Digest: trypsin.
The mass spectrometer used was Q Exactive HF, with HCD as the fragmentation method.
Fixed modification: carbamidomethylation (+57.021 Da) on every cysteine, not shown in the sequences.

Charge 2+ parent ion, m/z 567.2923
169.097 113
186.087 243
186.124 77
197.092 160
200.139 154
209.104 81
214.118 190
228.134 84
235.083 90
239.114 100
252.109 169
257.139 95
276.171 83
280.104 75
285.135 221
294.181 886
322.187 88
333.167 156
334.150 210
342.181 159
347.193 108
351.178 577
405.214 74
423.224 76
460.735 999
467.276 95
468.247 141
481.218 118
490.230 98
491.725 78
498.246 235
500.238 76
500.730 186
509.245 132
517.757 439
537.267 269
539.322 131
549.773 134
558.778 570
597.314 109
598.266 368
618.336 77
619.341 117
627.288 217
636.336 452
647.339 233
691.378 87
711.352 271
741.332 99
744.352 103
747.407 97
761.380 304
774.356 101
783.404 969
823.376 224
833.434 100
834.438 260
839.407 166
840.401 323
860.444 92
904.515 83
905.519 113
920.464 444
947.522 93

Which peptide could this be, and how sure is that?
- VNHFVNEFK	high, 99%

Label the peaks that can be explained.
a(2) (186.124), b(2)-NH3 (197.092), b(2) (214.118), internal-NH (252.109), internal-HF-CO (257.139), y(2)-H2O (276.171), internal-HF (285.135), y(2) (294.181), b(3)-H2O (333.167), b(3)-NH3 (334.150), b(3) (351.178), y(3)-H2O (405.214), y(3) (423.224), y(7)^2 (460.735), b(4)-NH3 (481.218), internal-FVNE (490.230), b(4) (498.246), y(8)-NH3^2 (509.245), y(8)^2 (517.757), y(4) (537.267), precursor-NH3^2 (558.778), b(5) (597.314), y(5) (636.336), b(6) (711.352), y(6) (783.404), b(7)-NH3 (823.376), b(7) (840.401), y(7) (920.464)

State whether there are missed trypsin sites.
No, none.

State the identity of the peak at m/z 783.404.
The peak at m/z 783.404 is y(6): the last 6 residues (FVNEFK), charge 1+.